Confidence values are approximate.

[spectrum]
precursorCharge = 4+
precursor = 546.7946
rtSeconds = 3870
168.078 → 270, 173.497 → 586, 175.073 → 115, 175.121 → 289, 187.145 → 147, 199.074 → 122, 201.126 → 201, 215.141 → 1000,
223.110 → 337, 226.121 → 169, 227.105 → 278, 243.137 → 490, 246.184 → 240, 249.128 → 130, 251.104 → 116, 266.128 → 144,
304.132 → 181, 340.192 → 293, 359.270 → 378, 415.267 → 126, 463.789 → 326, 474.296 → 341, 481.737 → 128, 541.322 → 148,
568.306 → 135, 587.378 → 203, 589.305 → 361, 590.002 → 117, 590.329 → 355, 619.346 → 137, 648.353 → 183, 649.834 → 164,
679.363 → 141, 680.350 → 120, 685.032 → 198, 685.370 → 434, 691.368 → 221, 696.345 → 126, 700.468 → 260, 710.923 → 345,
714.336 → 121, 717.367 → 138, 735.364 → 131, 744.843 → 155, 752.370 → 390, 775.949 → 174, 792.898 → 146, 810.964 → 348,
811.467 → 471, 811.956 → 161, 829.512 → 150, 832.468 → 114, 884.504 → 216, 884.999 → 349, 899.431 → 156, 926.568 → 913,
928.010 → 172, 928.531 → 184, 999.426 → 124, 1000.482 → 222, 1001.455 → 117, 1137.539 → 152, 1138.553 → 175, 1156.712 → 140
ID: IESSFAEHQTKPEILN[Deamidated]LVK 99%
Modifications: deamidation on N16
Elemental formula: C98H158N24O32
Monoisotopic mass: 2183.1474 Da
Explained intensity: 44%
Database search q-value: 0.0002
Measured neutral mass: 2183.149 Da
Order taken from the database: I1-E2, A6-E7, H8-K11, V18-K19
Peak assignments: a(2) (215.141); y(8) (926.568); b(2) (243.137); y(14)++ iso1 (811.467); y(3) (359.270); y(15)++ iso1 (884.999); y(14)++ (810.964); y(12)++ (710.923); y(4) (474.296); y(8)++ (463.789); internal PEI (340.192); y(6) (700.468); y(2) (246.184); y(15)++ (884.504); y(5) (587.378); y(16)++ (928.010); y(7) (829.512); internal PEILN[Deamidated] (568.306); y(7)++ (415.267); y(15)+++ (590.002)

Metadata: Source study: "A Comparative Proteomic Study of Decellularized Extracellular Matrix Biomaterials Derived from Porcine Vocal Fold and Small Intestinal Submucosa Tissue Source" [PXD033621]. The sample is from Sus scrofa. Sample details: material: small intestinal submucosa; treatment: decellularized (commercial). Protease for the digest: trypsin. The peptides were measured on Orbitrap Fusion.